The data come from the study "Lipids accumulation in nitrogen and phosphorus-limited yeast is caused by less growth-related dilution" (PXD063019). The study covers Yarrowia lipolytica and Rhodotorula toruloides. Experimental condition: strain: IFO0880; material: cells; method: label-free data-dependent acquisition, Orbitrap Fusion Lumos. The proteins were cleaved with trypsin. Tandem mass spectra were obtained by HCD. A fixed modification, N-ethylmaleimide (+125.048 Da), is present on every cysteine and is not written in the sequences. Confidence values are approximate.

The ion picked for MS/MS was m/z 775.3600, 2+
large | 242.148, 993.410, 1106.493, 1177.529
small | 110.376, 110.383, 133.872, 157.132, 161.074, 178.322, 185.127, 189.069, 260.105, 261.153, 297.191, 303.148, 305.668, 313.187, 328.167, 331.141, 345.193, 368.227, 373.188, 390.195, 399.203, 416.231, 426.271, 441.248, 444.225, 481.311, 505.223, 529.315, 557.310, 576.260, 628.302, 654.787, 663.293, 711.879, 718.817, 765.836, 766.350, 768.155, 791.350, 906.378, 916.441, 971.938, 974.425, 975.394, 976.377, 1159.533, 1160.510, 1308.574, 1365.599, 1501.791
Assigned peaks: y3 at 261.153, y4 at 390.195, y5 at 505.223, y6 at 576.260, y7 at 663.293, y8 at 791.350, y9 at 906.378, y10 at 993.410, y11 at 1106.493, y12 at 1177.529, y13 at 1308.574, y13++ at 654.787, y14 at 1365.599, y15++ at 718.817, b2 at 185.127, b3 at 242.148, b4 at 373.188, b5 at 444.225, b6 at 557.310, b12 at 1160.510, y10-H2O at 975.394, y10-NH3 at 976.377, a2 at 157.132, a4 at 345.193, a5 at 416.231, a6 at 529.315, parent-H2O++ at 766.350, int. GM-CO at 161.074, int. GM at 189.069, int. AGM at 260.105, int. AGMA at 331.141
Proposed sequence: LAGMAISDQSADEGGK, near certain
Molecular formula: C62H104N18O26S
Monoisotopic mass: 1548.7090 Da
Mass error: -2.3 ppm
Intensity explained: 84%
Cleavages seen: 13 of 15
Source protein: ATP-dependent RNA helicase (FGENESH: predicted gene_5.589, A0A0K3CE24)
Location: 474-489
Organism: Rhodotorula toruloides